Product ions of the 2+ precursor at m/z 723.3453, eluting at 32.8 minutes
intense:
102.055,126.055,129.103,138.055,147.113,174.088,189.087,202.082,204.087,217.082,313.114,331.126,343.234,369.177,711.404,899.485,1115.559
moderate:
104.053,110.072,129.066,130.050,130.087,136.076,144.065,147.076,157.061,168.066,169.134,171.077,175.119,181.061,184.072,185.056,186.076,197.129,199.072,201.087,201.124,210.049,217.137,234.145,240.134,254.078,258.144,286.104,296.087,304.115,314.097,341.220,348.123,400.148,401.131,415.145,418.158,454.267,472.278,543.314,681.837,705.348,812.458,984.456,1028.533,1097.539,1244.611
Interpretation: NSESESTPAAEPVK, 99%
Mods: none | Monoisotopic mass: 1444.6682 Da | Precursor error: +5.4 ppm | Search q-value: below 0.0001 | Protein: Nucleolar protein 16 (CELE_F49E2.5, A0A4V0IKJ7) | Species: Caenorhabditis elegans | Precursor neutral mass: 1444.676 Da | Order taken from the database: N1-S2, P8-A9, P12-V13
Peaks accounted for:
mz,ion
102.055,E immonium
129.103,y1-H2O
130.087,y1-NH3
147.113,y1
169.134,internal-PV-CO
171.077,internal-ST-H2O
174.088,a2
184.072,b2-H2O
185.056,b2-NH3
189.087,internal-ST
197.129,internal-PV
199.072,internal-SE-H2O
201.087,internal-AE
202.082,b2
217.082,internal-SE
240.134,internal-PAA
286.104,internal-SES-H2O
304.115,internal-SES
313.114,b3-H2O
314.097,b3-NH3
331.126,b3
343.234,y3
369.177,internal-PAAE
400.148,b4-H2O
401.131,b4-NH3
418.158,b4
454.267,y4-H2O
472.278,y4
543.314,y5
711.404,y7
812.458,y8
899.485,y9
1028.533,y10
1097.539,y11-H2O
1115.559,y11
1244.611,y12

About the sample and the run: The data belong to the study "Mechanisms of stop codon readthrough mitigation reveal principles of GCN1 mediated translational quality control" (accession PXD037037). Species in the dataset: Caenorhabditis elegans and Homo sapiens. Proteolysis was carried out with trypsin. The fragmentation method was HCD, and the measurements were made on Q Exactive HF.